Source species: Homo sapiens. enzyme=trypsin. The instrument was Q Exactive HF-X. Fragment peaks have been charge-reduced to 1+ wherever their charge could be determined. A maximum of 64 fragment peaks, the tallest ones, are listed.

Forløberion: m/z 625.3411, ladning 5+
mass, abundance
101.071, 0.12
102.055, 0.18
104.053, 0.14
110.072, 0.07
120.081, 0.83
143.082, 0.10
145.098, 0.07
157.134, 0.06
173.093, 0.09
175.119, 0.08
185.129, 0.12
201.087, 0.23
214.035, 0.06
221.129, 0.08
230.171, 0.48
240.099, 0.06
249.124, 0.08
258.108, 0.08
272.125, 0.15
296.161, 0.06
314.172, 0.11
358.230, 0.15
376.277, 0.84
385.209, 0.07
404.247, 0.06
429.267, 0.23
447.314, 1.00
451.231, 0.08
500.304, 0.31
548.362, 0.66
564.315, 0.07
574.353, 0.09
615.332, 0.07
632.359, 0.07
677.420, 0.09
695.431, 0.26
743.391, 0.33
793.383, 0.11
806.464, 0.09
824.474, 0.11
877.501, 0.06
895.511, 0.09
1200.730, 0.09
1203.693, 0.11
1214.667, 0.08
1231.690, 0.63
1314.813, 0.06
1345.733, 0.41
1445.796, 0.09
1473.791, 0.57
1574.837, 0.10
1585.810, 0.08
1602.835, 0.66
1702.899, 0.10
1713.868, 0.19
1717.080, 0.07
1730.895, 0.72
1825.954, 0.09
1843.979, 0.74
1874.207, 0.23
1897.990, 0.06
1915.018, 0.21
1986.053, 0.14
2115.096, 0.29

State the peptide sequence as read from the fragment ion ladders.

Precursor neutral mass is 3121.669 Da (m/z 625.3411, charge state 5+).

y ladder (C-terminus first), start = water + proton (19.018):
y1 376.277: +357.259 = K(+229.16)
y2 447.314: +71.037 = A
y3 548.362: +101.048 = T
y4 695.431: +147.069 = F
y5 824.474: +129.043 = E
y6 895.511: +71.037 = A
What remains between the final y ion and the whole peptide (MH+)? 2227.17 = unidentified residues

Reading from the N-terminal end, the b series starts at a proton (1.007):
b1 358.230: +357.223 = Q with the terminal +229.16
b2 429.267: +71.037 = A
b3 500.304: +71.037 = A
b4 615.332: +115.028 = D
b5 743.391: +128.059 = Q
b7 1231.690: +488.299 = a gap consistent with K(+229.16) + M
b8 1345.733: +114.043 = N
b9 1473.791: +128.058 = Q
b10 1602.835: +129.044 = E
b11 1730.895: +128.060 = Q
b12 1843.979: +113.084 = L/I
b13 1915.018: +71.039 = A
b14 1986.053: +71.035 = A
b15 2115.096: +129.043 = E

Between the cleavages of b 2115.096 and y 895.511, by the precursor mass: 113.08 = L/I

Result: (tmt)-QAADQ{488.299}NQEQLAAELAEFTAK(tmt), incomplete where a mass is shown. Read L as L or I.

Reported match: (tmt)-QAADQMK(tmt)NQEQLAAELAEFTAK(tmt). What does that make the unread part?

- MK(tmt): calculated 488.298, observed 488.299
The peptide's calculated mass is 3121.669 Da.

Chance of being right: 99%
Assigned peaks: 101.071 = imm(Q) | 102.055 = imm(E) | 104.053 = imm(M) | 120.081 = imm(F) | 143.082 = int AA | 145.098 = int TA-CO | 157.134 = int LA-CO | 173.093 = int TA | 185.129 = int LA | 201.087 = int AE | 221.129 = int FT-CO | 230.171 = tag ion | 240.099 = int QE-H2O | 249.124 = int FT | 258.108 = int QE | 272.125 = int AAE | 296.161 = int AEL-H2O | 314.172 = int AEL | 358.230 = b1 | 376.277 = y1 | 385.209 = int LAAE | 429.267 = b2 | 447.314 = y2 | 500.304 = b3 | 548.362 = y3 | 615.332 = b4 | 677.420 = y4-H2O | 695.431 = y4 | 743.391 = b5 | 806.464 = y5-H2O | 824.474 = y5 | 877.501 = y6-H2O | 895.511 = y6 | 1203.693 = a7 | 1214.667 = b7-NH3 | 1231.690 = b7 | 1345.733 = b8 | 1445.796 = a9 | 1473.791 = b9 | 1574.837 = a10 | 1585.810 = b10-NH3 | 1602.835 = b10 | 1702.899 = a11 | 1713.868 = b11-NH3 | 1730.895 = b11 | 1825.954 = b12-H2O | 1843.979 = b12 | 1897.990 = b13-NH3 | 1915.018 = b13 | 1986.053 = b14 | 2115.096 = b15